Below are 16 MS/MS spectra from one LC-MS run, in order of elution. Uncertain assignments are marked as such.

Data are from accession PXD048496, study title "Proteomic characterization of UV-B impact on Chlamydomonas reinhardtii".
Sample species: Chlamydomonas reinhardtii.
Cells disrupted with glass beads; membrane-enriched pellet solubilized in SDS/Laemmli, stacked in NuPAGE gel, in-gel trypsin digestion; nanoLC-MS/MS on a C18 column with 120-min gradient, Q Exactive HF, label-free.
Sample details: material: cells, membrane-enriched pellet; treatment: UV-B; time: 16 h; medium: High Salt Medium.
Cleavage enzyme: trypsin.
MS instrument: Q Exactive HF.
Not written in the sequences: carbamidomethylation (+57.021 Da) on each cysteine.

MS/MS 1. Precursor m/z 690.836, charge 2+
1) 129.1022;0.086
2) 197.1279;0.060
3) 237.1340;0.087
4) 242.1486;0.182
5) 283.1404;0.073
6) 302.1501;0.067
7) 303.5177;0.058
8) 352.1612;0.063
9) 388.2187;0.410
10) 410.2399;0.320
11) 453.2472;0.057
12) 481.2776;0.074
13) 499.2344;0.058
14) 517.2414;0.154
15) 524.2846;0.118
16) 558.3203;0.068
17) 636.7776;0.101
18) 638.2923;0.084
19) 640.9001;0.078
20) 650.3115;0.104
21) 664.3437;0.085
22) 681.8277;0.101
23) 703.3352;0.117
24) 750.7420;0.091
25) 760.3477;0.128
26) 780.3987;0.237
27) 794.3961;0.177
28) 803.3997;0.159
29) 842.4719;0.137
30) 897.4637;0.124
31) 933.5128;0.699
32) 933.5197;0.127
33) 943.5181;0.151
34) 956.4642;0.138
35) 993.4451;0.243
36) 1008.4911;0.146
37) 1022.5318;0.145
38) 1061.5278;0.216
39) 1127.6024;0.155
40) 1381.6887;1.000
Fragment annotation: no ion series assigned
Call: none found

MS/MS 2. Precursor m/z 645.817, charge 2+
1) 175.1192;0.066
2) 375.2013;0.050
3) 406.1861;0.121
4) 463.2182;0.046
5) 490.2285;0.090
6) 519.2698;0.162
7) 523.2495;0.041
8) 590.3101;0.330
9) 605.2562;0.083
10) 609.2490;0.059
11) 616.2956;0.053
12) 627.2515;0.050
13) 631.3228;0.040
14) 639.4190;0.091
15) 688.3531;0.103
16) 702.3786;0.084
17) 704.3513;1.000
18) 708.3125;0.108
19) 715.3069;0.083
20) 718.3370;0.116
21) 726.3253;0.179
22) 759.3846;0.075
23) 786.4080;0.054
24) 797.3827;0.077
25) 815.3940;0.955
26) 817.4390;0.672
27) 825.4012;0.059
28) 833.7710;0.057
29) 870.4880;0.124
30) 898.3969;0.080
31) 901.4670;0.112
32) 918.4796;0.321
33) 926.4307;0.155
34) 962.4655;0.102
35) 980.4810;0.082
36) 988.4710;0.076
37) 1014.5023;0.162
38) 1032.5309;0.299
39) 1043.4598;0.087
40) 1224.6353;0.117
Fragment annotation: 175.1192 (y1); 406.1861 (y3); 519.2698 (y4); 590.3101 (y5); 704.3513 (y6); 817.4390 (y7); 918.4796 (y8); 1032.5309 (y9); 901.4670 (y8-NH3); 1014.5023 (y9-H2O)
Call: AGENTLNAICAR at M+1
Match probability: 99%
Chemical formula: C51H88N18O19S | Matched intensity: 49% | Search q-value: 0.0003

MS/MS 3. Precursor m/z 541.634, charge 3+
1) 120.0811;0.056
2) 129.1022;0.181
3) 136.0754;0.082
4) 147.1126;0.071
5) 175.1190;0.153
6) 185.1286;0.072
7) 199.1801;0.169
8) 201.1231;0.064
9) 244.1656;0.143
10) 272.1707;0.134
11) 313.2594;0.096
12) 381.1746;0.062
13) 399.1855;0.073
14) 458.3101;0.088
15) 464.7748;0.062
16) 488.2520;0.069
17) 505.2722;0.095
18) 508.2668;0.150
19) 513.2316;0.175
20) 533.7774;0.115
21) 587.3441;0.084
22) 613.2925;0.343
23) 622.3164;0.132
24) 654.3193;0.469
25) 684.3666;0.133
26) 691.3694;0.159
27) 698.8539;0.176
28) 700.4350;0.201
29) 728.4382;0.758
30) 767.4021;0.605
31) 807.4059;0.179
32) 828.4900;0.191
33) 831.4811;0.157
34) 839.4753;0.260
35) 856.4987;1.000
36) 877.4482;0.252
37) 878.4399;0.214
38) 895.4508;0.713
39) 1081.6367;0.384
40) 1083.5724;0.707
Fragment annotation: 147.1126 (y1); 728.4382 (y7); 856.4987 (y8); 698.8539 (y13^2); 654.3193 (b6); 767.4021 (b7); 895.4508 (b8); 129.1022 (y1-H2O); 201.1231 (y2-NH3); 839.4753 (y8-NH3); 877.4482 (b8-H2O); 878.4399 (b8-NH3); 199.1801 (a2)
Call: LINSD[-18.0106]EIQSAVRPAK
Match probability: 25%
Other contenders: LINS[-18.0106]DEIQSAVRPAK 10%; LINSDE[-18.0106]IQSAVRPAK 5%
The peaks do not settle the modification site.

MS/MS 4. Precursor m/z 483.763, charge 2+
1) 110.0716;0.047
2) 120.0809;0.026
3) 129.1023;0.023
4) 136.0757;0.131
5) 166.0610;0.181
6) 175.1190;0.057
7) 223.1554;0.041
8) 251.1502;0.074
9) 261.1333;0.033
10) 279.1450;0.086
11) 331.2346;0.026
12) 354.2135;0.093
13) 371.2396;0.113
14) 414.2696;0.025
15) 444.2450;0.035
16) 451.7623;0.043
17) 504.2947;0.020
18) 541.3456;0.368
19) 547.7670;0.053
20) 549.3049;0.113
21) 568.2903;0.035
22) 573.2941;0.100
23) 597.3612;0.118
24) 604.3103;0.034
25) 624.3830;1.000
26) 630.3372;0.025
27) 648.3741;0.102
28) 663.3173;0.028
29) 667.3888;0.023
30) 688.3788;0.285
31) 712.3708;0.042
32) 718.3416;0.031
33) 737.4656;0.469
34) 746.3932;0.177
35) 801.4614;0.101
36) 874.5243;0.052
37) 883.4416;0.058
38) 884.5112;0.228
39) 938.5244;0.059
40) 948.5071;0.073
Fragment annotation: 175.1190 (y1); 371.2396 (y3); 541.3456 (y5); 688.3788 (y6); 801.4614 (y7); 166.0610 (b1); 279.1450 (b2); 354.2135 (y3-NH3); 624.3830 (y6-CH4SO); 737.4656 (y7-CH4SO); 261.1333 (b2-H2O); 251.1502 (a2); 451.7623 (p-CH4SO^2); 110.0716 (immonium H)
Call: [+27.9949]-HIM[+15.9949]GLPVR
Match probability: 90%
Chemical formula: C42H71N13O11S | Matched intensity: 64% | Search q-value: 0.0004

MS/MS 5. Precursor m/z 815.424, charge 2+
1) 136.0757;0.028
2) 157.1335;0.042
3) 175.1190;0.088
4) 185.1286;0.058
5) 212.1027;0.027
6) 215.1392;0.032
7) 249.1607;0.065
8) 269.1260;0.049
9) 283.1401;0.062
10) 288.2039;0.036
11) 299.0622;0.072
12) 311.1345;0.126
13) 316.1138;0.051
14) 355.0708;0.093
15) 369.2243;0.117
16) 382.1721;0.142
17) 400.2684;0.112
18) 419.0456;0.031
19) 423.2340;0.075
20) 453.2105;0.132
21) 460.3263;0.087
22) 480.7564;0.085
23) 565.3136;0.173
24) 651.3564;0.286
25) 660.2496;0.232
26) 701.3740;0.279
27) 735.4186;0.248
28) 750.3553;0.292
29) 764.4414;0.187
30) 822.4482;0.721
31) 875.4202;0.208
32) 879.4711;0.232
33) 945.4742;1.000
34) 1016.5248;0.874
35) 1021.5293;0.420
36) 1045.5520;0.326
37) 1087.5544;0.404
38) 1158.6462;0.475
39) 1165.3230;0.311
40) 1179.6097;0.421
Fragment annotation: 175.1190 (y1); 565.3136 (y4); 735.4186 (y6); 822.4482 (y7); 1016.5248 (y9); 1087.5544 (y10); 185.1286 (b2); 157.1335 (a2); 316.1138 (internal DEA); 136.0757 (immonium Y)
Call: AILDEAGHSAVQVYR at M+1
Match probability: 99%
Chemical formula: C71H113N21O23 | Matched intensity: 31% | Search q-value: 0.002

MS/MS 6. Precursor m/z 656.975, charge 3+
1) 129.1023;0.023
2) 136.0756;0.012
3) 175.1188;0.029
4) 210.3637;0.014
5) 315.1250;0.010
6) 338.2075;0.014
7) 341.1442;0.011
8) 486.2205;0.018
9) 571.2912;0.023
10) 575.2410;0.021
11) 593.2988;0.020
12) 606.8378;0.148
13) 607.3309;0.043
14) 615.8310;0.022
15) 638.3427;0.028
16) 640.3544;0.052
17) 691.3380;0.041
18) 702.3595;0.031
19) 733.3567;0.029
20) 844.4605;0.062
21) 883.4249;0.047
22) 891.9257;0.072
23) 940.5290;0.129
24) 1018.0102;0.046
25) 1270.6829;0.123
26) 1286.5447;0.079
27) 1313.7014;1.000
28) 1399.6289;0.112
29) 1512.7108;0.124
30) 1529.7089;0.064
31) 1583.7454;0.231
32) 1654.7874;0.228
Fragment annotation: 175.1188 (y1); 486.2205 (y8^2); 1286.5447 (y10); 1399.6289 (y11); 1512.7108 (y12); 1583.7454 (y13); 1654.7874 (y14); 891.9257 (y15^2); 315.1250 (b3)
Call: GEQAALIWEGND[-18.0106]ENERR
Match probability: 60%
Other contenders: GEQAALIWEGNDE[-18.0106]NERR 10%; GEQAALIWEGNDENE[-18.0106]RR 10%
The peaks do not settle the modification site.

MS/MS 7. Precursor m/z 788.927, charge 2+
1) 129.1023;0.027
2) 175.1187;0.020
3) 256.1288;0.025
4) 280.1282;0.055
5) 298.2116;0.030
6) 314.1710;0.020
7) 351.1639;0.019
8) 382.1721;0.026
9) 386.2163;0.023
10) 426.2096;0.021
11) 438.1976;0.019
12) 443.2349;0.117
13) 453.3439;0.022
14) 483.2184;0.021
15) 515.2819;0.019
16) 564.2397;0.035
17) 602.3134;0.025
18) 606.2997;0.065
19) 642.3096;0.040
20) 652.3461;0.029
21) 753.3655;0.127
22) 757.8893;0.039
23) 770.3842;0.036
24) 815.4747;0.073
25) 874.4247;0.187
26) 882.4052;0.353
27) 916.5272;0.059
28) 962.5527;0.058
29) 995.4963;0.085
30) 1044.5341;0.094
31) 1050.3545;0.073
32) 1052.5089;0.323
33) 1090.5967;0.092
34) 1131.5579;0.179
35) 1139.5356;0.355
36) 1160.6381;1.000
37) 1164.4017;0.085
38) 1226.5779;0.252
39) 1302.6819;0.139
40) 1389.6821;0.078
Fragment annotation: 515.2819 (y5); 602.3134 (y6); 874.4247 (y10); 1044.5341 (y12); 1131.5579 (y13); 298.2116 (b3); 129.1023 (y1-H2O); 314.1710 (y3-NH3)
Call: LLAFSGLGGSASSPSPK at M+1
Match probability: 90%
Chemical formula: C70H114N18O23 | Matched intensity: 13% | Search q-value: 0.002

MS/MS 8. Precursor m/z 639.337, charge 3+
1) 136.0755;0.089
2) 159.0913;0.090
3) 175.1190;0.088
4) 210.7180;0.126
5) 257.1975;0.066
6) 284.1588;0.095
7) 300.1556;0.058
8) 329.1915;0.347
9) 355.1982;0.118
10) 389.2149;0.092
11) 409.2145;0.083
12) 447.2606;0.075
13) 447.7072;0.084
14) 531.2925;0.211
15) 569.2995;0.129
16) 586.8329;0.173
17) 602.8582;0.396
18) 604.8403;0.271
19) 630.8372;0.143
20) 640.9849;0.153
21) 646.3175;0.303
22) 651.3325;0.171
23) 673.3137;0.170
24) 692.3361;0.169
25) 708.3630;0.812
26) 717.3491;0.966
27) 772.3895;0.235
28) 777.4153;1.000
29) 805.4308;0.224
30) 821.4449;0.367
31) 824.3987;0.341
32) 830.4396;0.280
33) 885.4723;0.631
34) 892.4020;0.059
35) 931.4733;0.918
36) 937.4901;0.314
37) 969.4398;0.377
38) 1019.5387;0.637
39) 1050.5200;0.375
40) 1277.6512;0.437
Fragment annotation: 175.1190 (y1); 531.2925 (y4); 646.3175 (y5); 717.3491 (y6); 830.4396 (y7); 931.4733 (y8); 651.3325 (y12^2); 885.4723 (b9); 805.4308 (b16-NH3^2); 300.1556 (internal LAD)
Call: VLDKTGDGVVTLADLENR at M+1
Match probability: 90%
Chemical formula: C81H139N23O30 | Matched intensity: 33% | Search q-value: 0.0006

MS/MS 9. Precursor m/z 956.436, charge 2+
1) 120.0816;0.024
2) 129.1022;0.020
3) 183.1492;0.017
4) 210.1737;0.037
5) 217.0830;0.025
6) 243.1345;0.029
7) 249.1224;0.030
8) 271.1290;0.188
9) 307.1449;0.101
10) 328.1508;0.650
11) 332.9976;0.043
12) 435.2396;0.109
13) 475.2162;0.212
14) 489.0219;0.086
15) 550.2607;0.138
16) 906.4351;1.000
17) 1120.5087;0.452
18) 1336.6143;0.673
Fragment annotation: 307.1449 (y2); 435.2396 (y3); 550.2607 (y4); 906.4351 (y8); 1120.5087 (y10); 1336.6143 (y12); 271.1290 (b2); 328.1508 (b3); 475.2162 (b4); 129.1022 (y1-H2O); 243.1345 (a2); 217.0830 (internal SE); 249.1224 (internal FT); 120.0816 (immonium F)
Call: [+27.9949]-EIGFTSEDVGLDADKCK
Match probability: 90%
Chemical formula: C80H126N20O32S | Matched intensity: 95% | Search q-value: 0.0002

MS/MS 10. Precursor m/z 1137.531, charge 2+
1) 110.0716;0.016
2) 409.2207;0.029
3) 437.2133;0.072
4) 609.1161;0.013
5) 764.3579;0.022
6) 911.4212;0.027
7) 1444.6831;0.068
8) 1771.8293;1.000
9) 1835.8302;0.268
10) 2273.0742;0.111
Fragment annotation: 1835.8302 (y15); 437.2133 (b4); 764.3579 (b7); 911.4212 (b8); 409.2207 (a4); 110.0716 (immonium H)
Call: DALHPTEFCQNLLEQM[+15.9949]GPR at M+2
Match probability: 60%

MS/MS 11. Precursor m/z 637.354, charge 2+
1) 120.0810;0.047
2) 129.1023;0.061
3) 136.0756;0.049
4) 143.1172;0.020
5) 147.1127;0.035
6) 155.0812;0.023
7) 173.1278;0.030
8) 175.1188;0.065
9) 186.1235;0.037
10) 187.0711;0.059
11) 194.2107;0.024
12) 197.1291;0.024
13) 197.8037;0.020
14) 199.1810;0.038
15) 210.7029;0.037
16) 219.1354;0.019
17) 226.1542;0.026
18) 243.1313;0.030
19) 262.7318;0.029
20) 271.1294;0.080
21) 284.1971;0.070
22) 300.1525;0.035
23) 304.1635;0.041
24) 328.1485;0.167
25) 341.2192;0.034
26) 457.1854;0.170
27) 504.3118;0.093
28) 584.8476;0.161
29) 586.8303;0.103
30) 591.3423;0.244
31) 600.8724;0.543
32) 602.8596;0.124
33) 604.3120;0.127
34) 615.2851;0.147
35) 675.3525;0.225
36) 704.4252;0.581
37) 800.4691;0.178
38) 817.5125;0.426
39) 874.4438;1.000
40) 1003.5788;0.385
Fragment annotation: 147.1127 (y1); 504.3118 (y5); 591.3423 (y6); 704.4252 (y7); 817.5125 (y8); 1003.5788 (y10); 271.1294 (b2); 328.1485 (b3); 457.1854 (b4); 129.1023 (y1-H2O); 243.1313 (a2); 300.1525 (a3); 186.1235 (internal GK); 187.0711 (internal GE)
Call: [+27.9949]-EIGEILSTAGKK
Match probability: 90%
Chemical formula: C55H96N14O20 | Matched intensity: 43% | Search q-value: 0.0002

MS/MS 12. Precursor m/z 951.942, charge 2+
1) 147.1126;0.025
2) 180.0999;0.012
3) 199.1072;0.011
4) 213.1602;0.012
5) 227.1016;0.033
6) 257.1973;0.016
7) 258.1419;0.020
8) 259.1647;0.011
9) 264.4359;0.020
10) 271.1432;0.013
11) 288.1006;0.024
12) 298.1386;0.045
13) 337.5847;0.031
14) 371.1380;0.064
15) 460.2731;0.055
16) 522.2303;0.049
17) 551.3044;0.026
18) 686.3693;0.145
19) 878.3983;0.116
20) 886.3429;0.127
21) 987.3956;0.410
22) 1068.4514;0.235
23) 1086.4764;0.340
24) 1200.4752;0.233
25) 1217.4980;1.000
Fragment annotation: 147.1126 (y1); 460.2731 (y4); 686.3693 (y6); 371.1380 (b3); 886.3429 (b7); 987.3956 (b8); 1086.4764 (b9); 1217.4980 (b10); 258.1419 (y2-H2O); 1068.4514 (b9-H2O); 1200.4752 (b10-NH3); 199.1072 (internal PE-CO); 227.1016 (internal PE); 298.1386 (internal PEA)
Call: CLN[-17.0265]YTNHTVMPEALEK
Match probability: 35%

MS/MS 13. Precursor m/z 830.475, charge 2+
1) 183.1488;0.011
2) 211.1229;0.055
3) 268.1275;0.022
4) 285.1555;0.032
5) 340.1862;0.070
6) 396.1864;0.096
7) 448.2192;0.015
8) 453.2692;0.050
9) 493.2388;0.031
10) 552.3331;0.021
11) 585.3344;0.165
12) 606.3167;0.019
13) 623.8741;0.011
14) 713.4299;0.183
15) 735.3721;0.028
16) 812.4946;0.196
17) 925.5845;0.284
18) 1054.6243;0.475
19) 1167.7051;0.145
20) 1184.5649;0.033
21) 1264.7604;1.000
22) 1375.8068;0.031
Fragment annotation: 585.3344 (y5); 713.4299 (y6); 812.4946 (y7); 925.5845 (y8); 1054.6243 (y9); 1167.7051 (y10); 1264.7604 (y11); 1375.8068 (y12); 285.1555 (b3); 396.1864 (b4); 493.2388 (b5); 606.3167 (b6); 735.3721 (b7); 623.8741 (y11-H2O^2); 268.1275 (b3-NH3); 340.1862 (internal PLE); 453.2692 (internal PLEL)
Call: LNGQ[-17.0265]PLELVKPEALR
Match probability: 60%
Other contenders: LN[-17.0265]GQPLELVKPEALR 15%
The peaks do not settle the modification site.

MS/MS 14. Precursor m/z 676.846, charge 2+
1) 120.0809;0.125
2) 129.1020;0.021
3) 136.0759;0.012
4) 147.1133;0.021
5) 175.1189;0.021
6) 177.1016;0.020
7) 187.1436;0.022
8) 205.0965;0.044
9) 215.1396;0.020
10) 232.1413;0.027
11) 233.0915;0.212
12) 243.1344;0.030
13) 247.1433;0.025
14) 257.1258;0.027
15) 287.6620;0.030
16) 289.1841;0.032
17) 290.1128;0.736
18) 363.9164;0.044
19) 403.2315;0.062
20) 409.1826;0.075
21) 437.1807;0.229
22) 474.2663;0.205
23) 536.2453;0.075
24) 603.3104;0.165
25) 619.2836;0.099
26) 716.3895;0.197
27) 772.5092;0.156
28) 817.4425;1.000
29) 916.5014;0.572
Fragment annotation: 147.1133 (y1); 289.1841 (y3); 403.2315 (y4); 474.2663 (y5); 603.3104 (y6); 716.3895 (y7); 817.4425 (y8); 916.5014 (y9); 233.0915 (b2); 290.1128 (b3); 437.1807 (b4); 536.2453 (b5); 129.1020 (y1-H2O); 619.2836 (b6-H2O); 205.0965 (a2); 409.1826 (a4); 187.1436 (internal TL-CO); 215.1396 (internal TL); 243.1344 (internal LE); 247.1433 (internal FV); 257.1258 (internal ANA); 120.0809 (immonium F)
Call: [+27.9949]-GFGFVTLEANAAK
Match probability: 90%
Chemical formula: C62H93N15O19 | Matched intensity: 93% | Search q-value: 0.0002

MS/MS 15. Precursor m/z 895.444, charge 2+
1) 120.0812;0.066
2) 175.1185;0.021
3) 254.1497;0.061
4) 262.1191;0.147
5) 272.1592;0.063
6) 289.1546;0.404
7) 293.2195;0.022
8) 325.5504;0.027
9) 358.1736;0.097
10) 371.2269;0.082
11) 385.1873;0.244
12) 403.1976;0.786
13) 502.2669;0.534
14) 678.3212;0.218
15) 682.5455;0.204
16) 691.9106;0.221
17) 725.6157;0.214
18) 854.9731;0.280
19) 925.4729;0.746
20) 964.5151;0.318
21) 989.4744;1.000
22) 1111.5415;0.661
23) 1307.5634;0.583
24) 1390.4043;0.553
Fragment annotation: 678.3212 (y6); 989.4744 (y9); 289.1546 (b2); 403.1976 (b3); 502.2669 (b4); 925.4729 (y9-CH4SO); 1111.5415 (y11-CH4SO); 385.1873 (b3-H2O); 262.1191 (internal FN); 120.0812 (immonium F)
Call: [+27.9949]-IFNVLGEPVDNM[+15.9949]GNVK
Match probability: 40%

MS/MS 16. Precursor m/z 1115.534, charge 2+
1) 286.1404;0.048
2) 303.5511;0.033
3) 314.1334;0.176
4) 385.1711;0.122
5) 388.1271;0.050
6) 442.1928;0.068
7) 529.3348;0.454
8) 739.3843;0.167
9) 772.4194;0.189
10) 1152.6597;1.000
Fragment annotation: 529.3348 (y5); 772.4194 (y8); 1152.6597 (y12); 314.1334 (b3); 385.1711 (b4); 442.1928 (b5); 286.1404 (a3)
Call: [+27.9949]-GDLAGDYGWDPLGLGADPTALK
Match probability: 40%